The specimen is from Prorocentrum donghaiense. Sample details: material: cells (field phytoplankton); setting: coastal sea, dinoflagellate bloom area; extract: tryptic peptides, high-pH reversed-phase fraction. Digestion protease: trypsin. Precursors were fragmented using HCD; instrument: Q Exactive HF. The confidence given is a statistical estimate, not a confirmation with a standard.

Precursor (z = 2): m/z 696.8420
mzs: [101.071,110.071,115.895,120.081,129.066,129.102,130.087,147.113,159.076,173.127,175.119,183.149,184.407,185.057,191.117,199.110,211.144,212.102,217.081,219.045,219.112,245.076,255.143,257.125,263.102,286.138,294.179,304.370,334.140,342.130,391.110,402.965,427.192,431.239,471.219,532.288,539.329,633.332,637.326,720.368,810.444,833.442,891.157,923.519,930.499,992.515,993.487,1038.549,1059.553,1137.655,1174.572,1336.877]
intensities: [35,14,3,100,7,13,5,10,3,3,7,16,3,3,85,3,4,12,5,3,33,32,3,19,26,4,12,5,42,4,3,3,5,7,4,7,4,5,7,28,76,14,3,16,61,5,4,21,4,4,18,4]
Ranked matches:
* AFDEPLSTTHFK - 99%
PTMs: none; Molecular formula: C64H93N15O20; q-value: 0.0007; Residues the ladder does not order: A1-F2
Interpreted peaks: 110.071 = H immonium, 120.081 = F immonium, 129.102 = y_1-H2O, 130.087 = y_1-NH3, 147.113 = y_1, 183.149 = internal-PL-CO, 191.117 = a_2, 211.144 = internal-PL, 217.081 = internal-DE-CO, 219.112 = b_2, 245.076 = internal-DE, 263.102 = internal-FD, 294.179 = y_2, 334.140 = b_3, 342.130 = internal-DEP, 427.192 = internal-STTH, 431.239 = y_3, 532.288 = y_4, 633.332 = y_5, 637.326 = internal-PLSTTH, 720.368 = y_6, 833.442 = y_7, 930.499 = y_8, 1059.553 = y_9, 1174.572 = y_10